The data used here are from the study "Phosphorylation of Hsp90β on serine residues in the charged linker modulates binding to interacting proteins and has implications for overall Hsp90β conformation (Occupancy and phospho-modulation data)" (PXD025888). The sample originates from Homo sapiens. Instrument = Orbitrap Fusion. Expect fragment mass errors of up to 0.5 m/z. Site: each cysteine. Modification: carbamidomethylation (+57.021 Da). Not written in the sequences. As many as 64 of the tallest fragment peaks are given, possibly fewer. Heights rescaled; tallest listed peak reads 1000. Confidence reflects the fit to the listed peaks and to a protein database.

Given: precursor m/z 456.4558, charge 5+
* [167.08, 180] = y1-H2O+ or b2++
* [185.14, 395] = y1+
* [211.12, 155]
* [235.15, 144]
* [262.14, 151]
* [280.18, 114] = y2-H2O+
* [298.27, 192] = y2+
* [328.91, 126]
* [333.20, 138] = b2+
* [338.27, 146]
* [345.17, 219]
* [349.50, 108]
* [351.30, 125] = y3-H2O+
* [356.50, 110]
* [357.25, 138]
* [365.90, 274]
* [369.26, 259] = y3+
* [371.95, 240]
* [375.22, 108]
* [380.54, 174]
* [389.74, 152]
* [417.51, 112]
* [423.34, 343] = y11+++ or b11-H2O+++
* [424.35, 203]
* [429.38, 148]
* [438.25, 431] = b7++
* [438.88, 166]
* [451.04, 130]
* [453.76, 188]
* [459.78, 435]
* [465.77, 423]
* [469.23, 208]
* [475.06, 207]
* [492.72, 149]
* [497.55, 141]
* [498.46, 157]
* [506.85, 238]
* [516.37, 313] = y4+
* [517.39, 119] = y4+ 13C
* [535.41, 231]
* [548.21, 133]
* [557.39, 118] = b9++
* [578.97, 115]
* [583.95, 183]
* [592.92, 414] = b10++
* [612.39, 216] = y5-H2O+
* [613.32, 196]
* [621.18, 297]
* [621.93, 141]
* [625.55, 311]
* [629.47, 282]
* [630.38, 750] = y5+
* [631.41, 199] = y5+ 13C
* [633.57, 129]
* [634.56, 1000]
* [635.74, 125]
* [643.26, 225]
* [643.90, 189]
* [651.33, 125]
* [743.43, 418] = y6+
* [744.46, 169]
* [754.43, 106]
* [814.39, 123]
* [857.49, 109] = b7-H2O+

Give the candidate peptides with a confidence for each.
R(+10.01)R(+10.01)PIMSNHTATHILNFALR(+10.01)
Assignment confidence: 0.99